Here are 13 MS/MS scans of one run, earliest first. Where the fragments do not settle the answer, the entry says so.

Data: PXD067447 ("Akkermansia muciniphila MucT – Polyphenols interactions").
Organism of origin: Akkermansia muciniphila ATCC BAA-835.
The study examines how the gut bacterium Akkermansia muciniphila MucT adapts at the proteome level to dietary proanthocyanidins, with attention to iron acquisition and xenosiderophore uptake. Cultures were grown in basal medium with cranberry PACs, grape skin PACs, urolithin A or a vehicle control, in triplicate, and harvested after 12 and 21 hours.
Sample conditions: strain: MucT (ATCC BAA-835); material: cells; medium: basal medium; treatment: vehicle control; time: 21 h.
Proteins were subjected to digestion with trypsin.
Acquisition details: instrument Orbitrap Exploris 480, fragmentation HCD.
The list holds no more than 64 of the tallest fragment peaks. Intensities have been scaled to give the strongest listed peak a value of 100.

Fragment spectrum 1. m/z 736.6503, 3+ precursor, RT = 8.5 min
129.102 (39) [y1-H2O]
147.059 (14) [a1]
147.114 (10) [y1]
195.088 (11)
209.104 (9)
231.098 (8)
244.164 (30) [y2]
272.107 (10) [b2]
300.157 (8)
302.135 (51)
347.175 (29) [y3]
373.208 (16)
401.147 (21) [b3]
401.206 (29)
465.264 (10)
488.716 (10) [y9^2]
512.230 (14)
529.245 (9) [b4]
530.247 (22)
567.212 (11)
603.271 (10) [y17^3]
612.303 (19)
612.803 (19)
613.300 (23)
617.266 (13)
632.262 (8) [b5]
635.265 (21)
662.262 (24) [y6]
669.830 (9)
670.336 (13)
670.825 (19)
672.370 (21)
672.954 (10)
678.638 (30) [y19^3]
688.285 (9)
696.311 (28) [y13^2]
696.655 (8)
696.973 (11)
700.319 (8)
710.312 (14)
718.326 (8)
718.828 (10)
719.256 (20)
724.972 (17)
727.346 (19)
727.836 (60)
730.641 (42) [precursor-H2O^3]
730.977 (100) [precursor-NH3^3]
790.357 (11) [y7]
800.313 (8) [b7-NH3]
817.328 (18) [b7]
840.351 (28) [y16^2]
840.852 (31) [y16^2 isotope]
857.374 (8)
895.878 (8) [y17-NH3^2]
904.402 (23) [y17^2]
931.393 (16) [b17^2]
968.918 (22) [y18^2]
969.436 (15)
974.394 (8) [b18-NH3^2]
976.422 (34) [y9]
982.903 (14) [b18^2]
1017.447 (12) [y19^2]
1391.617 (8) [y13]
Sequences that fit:
* C[Propionamide]PEKCGQPCSKGEKPCDCPK - 0.90

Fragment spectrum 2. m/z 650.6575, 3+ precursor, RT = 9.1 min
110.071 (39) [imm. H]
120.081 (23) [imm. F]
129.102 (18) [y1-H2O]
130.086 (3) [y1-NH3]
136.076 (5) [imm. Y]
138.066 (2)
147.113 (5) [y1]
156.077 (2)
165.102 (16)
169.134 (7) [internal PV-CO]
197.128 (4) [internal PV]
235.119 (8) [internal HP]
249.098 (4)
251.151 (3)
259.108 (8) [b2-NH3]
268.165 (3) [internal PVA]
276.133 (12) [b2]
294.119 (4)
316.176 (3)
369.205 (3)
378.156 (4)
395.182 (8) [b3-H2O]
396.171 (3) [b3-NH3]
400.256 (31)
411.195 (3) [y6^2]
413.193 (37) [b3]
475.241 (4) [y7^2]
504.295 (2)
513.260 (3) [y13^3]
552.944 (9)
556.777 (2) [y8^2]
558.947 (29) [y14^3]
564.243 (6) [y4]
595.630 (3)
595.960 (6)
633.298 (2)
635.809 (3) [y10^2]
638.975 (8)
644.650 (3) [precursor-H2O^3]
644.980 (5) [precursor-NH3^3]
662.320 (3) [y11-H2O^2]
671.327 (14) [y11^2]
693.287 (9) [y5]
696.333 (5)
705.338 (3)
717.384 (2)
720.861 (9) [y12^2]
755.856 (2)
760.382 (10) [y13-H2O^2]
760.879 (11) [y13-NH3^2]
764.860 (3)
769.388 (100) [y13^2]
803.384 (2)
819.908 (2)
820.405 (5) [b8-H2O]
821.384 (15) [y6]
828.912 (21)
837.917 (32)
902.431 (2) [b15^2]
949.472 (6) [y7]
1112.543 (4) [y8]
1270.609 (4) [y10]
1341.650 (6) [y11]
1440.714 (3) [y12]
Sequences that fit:
* FQHPVAGTYKKEC[Propionamide]NEK - 0.70

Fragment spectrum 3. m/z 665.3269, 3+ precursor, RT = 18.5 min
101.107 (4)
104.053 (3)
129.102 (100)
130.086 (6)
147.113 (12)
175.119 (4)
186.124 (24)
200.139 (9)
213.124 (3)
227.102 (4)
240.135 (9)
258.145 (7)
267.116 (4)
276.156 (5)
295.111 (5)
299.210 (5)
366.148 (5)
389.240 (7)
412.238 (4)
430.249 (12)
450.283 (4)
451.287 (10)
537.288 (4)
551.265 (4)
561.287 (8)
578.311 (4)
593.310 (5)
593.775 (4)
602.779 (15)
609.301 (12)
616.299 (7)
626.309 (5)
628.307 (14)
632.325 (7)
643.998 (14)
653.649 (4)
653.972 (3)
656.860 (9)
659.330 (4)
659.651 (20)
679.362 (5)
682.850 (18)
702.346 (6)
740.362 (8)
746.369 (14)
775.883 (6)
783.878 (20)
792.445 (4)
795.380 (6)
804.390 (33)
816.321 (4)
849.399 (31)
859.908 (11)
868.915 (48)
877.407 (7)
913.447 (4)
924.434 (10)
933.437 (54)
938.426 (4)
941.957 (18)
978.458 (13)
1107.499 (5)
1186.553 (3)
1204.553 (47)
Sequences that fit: unknown

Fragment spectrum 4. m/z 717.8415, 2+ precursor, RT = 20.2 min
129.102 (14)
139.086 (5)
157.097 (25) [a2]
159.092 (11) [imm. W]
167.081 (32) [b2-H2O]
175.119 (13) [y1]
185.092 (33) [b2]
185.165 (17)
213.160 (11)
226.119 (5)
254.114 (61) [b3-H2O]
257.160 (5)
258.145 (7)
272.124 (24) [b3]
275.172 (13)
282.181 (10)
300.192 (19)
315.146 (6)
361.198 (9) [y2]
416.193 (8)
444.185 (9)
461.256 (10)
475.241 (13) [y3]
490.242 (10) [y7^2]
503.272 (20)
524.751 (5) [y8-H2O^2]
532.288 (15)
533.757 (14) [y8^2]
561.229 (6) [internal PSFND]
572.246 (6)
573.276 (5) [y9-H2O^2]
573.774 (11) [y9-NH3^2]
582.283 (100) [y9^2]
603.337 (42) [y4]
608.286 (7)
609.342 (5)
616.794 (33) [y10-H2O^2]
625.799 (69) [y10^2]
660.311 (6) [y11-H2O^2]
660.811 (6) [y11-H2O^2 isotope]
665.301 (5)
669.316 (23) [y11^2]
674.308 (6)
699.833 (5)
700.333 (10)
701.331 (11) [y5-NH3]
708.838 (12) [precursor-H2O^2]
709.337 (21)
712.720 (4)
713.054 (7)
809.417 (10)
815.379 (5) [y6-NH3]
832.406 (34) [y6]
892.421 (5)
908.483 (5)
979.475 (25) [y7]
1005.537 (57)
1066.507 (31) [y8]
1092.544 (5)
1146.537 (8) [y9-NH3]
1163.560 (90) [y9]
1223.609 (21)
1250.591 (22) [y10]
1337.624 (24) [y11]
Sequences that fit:
* PSSPSFNDKNWR - 0.99

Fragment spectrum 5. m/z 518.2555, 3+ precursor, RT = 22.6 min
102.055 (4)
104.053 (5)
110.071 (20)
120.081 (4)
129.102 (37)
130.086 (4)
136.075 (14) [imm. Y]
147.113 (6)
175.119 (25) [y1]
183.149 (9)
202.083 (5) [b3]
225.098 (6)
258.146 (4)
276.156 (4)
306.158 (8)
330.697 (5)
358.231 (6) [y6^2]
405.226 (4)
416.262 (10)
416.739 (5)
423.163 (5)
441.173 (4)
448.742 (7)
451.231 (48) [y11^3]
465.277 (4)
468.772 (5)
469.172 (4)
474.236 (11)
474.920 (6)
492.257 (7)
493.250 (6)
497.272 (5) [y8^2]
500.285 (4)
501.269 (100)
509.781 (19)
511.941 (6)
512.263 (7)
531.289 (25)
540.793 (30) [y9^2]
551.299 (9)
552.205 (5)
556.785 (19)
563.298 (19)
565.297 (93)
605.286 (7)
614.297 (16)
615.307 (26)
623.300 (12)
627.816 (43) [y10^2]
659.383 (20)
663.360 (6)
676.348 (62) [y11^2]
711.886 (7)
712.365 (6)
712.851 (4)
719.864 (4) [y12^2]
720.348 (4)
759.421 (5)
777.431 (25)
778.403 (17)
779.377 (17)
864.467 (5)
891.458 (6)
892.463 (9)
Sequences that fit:
* GGSPC[Propionamide]SYDRILGTR - 0.90

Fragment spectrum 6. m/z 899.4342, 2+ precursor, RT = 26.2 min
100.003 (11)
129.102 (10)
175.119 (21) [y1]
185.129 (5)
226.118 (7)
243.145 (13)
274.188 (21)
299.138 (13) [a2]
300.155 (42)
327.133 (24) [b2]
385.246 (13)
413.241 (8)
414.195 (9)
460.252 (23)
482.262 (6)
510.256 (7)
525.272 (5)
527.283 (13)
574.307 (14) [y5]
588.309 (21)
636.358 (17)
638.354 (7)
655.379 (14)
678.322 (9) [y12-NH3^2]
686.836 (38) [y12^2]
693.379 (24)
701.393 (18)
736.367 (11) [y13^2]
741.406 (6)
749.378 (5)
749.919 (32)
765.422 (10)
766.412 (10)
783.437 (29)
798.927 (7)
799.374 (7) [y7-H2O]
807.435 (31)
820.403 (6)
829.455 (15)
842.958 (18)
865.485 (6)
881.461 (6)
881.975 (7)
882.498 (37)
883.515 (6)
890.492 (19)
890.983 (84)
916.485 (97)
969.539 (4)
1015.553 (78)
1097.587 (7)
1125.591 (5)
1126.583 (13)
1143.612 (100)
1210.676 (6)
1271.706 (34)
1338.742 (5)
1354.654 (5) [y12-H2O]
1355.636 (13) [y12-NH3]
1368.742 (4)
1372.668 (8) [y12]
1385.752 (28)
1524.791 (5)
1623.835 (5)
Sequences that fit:
* YYVPMVVEQDGRGER - 0.75

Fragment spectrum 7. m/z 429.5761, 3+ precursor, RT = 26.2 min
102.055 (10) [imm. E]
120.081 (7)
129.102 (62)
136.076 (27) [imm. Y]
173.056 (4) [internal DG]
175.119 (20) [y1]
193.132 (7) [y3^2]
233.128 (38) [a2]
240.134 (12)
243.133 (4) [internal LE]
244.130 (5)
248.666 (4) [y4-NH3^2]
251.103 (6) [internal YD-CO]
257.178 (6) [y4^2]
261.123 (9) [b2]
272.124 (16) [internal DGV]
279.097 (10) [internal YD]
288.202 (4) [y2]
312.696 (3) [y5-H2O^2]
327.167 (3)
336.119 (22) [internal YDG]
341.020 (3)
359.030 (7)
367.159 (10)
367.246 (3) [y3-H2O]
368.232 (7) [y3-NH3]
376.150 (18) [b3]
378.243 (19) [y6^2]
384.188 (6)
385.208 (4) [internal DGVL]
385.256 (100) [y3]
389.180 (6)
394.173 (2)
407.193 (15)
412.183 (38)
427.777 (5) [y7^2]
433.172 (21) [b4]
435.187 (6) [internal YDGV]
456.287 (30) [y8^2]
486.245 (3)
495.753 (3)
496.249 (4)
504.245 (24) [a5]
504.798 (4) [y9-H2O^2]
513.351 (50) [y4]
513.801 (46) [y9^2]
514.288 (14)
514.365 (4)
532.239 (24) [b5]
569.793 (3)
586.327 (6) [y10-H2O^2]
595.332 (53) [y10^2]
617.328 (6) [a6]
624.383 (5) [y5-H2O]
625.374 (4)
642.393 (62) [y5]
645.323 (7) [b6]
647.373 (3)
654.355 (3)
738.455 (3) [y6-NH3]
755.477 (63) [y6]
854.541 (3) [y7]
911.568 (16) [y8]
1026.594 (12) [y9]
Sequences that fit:
* PYDGVLEKPLR - 0.99

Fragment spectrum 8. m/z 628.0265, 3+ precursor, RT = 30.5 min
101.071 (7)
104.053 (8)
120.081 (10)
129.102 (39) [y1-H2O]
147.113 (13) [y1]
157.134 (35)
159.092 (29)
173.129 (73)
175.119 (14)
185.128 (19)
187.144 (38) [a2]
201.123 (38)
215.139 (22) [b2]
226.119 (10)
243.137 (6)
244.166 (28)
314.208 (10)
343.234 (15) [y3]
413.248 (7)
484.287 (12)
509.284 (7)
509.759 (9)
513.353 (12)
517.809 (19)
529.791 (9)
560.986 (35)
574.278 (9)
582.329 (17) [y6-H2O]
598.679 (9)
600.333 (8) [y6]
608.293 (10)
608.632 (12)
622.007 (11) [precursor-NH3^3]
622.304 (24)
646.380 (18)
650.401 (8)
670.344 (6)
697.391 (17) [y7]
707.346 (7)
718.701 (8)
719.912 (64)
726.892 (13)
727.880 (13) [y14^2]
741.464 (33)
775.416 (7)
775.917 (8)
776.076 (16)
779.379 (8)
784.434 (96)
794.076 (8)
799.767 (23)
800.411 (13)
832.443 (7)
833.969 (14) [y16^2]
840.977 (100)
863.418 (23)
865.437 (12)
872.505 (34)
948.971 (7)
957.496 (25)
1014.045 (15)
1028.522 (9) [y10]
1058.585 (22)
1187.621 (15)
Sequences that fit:
* TIIVAINKCDLPAADPVK selected as M+1 - 0.75
* TIVIAINKCDLPAADPVK selected as M+1 - 0.05
These differ by one swap of neighbours.

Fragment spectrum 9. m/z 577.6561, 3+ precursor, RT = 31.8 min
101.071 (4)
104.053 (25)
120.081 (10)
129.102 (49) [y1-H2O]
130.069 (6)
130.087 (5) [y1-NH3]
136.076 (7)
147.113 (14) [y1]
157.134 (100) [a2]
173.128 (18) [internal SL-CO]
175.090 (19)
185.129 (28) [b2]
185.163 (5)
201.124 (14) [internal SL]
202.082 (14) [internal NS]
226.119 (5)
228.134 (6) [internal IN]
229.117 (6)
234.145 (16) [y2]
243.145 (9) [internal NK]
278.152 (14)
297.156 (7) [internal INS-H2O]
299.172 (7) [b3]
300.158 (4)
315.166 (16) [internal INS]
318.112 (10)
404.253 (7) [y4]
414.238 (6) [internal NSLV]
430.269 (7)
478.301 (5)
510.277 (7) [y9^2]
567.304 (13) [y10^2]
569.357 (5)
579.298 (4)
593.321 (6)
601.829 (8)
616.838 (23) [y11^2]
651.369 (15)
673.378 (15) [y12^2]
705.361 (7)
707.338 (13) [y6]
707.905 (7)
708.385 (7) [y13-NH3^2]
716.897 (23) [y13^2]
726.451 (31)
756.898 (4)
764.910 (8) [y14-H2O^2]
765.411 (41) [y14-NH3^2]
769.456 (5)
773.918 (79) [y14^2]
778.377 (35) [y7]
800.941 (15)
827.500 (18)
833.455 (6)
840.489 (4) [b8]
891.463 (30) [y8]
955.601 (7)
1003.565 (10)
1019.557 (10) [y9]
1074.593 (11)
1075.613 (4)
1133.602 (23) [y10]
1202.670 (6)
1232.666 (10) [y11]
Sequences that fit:
* AINSLVNKLAEC[Propionamide]GLSK - 0.75

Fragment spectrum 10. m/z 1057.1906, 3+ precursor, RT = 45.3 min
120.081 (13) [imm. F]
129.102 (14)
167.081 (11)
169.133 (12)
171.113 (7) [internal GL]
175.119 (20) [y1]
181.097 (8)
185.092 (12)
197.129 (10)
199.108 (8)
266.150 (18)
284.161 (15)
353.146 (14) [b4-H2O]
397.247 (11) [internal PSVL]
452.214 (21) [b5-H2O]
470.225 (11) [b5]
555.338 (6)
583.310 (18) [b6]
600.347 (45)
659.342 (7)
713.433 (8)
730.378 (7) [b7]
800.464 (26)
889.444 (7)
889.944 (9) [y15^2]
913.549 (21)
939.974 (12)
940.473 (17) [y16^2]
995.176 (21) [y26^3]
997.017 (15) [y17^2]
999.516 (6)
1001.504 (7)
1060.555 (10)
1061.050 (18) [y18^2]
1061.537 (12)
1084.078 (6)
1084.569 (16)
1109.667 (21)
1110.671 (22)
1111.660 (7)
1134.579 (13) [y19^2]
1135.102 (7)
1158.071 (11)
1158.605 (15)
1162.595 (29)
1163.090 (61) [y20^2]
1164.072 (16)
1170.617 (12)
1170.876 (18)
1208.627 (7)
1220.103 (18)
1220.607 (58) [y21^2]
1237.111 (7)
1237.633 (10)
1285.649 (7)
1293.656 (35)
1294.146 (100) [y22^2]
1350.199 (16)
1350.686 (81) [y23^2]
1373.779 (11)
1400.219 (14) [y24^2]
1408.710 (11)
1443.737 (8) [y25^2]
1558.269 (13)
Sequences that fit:
* ADPSVLFDGFQLTGLNN[Deamidated]VSYREVEQVDR - 0.35
* ADPSVLFDGFQLTGLN[Deamidated]NVSYREVEQVDR - 0.30
* ADPSVLFDGFQLTGLNNVSYREVEQ[Deamidated]VDR - 0.20
Positional isomers that this scan does not fully resolve.

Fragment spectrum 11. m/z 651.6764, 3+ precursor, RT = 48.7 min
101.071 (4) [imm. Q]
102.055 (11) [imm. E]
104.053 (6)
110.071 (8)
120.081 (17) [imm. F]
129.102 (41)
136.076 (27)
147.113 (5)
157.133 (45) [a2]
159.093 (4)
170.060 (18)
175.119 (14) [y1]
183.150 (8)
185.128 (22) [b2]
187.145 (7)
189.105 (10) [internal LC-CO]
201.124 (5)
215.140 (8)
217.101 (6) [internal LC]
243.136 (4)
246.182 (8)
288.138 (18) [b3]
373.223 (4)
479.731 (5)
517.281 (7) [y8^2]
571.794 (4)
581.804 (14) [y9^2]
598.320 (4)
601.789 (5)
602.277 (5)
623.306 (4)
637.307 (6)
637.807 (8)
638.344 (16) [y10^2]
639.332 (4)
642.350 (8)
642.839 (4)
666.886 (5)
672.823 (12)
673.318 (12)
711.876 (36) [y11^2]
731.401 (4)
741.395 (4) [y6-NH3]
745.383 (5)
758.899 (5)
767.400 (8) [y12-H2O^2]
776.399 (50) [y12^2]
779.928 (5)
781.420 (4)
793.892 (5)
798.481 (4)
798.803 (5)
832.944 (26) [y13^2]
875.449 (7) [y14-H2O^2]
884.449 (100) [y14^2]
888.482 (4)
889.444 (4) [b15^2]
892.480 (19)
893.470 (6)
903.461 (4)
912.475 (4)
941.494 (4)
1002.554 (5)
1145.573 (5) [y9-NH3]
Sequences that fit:
* ALCIEFIEQFGERLQR selected as M+1 - 0.99

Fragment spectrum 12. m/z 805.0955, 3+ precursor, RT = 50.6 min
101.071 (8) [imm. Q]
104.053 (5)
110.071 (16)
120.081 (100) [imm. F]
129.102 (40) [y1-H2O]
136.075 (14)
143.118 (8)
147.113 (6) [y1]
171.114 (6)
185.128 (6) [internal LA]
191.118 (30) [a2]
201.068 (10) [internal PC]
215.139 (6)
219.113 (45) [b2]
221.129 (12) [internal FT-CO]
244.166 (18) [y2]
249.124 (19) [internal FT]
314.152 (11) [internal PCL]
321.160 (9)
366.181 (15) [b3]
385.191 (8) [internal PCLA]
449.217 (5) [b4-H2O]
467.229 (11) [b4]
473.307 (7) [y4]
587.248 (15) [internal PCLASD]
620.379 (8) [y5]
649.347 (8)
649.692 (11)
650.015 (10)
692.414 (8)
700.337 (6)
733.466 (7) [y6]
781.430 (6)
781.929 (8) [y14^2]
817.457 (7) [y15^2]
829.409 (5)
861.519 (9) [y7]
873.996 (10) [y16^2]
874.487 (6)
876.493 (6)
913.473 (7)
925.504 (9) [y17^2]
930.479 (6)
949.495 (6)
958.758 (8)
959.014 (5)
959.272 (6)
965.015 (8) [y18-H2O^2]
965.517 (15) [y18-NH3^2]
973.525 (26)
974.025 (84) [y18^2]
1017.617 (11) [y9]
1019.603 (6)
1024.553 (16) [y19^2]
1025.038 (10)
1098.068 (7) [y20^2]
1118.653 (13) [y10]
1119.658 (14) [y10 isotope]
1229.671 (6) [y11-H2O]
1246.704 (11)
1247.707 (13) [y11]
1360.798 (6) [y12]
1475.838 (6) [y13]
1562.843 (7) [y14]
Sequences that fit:
* FAFTPCLASDIQ[Deamidated]TGVQLFTKPK - 0.90

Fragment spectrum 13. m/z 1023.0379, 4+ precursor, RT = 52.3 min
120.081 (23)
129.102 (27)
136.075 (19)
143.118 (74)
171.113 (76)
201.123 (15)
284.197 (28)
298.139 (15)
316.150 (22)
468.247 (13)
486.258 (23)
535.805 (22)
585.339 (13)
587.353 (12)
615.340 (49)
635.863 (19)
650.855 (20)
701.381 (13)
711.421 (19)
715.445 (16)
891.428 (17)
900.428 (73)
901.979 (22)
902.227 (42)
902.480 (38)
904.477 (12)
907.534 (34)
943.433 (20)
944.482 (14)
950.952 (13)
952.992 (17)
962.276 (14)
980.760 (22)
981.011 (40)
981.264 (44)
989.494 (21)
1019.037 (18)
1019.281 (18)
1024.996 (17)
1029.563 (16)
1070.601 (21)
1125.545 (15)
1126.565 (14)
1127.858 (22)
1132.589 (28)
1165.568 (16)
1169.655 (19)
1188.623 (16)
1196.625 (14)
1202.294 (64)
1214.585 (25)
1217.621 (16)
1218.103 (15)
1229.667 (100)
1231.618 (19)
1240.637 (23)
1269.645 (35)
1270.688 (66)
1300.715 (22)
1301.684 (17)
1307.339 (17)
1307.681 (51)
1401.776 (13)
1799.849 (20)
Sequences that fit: not identified